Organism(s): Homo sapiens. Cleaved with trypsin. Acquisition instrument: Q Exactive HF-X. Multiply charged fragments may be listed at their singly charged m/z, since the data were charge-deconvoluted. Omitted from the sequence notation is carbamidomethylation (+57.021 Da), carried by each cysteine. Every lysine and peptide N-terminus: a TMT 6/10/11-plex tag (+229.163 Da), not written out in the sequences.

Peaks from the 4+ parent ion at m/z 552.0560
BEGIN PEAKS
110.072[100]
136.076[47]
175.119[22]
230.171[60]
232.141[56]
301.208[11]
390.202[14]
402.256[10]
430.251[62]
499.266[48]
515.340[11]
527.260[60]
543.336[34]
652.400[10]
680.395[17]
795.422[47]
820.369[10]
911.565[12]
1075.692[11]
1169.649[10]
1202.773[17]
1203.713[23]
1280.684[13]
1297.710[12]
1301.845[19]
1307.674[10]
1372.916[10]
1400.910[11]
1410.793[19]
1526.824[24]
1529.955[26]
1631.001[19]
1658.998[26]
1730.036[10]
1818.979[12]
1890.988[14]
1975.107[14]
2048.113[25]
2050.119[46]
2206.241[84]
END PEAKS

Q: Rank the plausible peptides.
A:
- AEIHDLQEEHIKER, near certain

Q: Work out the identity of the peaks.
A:
ion	m/z
immonium H	110.072
y(1)	175.119
tag ion	230.171
b(1)	301.208
a(2)	402.256
b(2)	430.251
a(3)	515.340
b(3)	543.336
a(4)	652.400
b(4)	680.395
b(5)	795.422
y(5)	911.565
y(7)	1169.649
y(8)-17	1280.684
y(8)	1297.710
y(9)	1410.793